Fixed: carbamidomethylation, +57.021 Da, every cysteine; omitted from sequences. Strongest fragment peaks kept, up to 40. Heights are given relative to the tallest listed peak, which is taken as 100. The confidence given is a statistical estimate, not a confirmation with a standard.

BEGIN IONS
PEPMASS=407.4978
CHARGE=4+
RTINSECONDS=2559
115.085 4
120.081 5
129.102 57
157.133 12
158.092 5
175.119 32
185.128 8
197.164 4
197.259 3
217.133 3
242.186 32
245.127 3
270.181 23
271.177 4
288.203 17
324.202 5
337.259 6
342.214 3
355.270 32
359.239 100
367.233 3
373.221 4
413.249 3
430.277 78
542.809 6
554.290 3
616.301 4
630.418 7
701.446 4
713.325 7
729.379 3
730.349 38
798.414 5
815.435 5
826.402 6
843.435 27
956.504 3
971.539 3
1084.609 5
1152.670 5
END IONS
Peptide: IKIPFKNENIAAIR [high]
Modifications: none
Matched intensity: 69%
Cleavages seen: 7 of 13
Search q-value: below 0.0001
From protein: Hydantoinase (SMACR_01476, A0A8S8ZRW5)
Protein positions: 926-939
Precursor neutral mass: 1625.962 Da
Explained peaks: {"y3": 359.239, "y4": 430.277, "internal PFKNEN": 730.349, "b2": 242.186, "y1": 175.119, "b3": 355.270, "y2": 288.203, "internal IA-CO": 157.133, "internal IA": 185.128, "b3-H2O": 337.259, "b9++": 542.809, "y1-NH3": 158.092, "imm. F": 120.081, "b9": 1084.609, "internal PFK": 373.221, "y2-NH3": 271.177, "y3-NH3": 342.214, "internal PF": 245.127, "internal PF-CO": 217.133, "y4-NH3": 413.249}

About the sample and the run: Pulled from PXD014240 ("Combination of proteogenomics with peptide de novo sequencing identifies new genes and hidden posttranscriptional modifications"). Material from Sordaria macrospora was analysed. Sample details: strain: R19027 (wild type); genotype: wild type; genome: PRJNA391581; material: mycelium; time: 7 days; medium: BMM liquid medium; method: trypsin digestion, pH 8. Protease used: trypsin.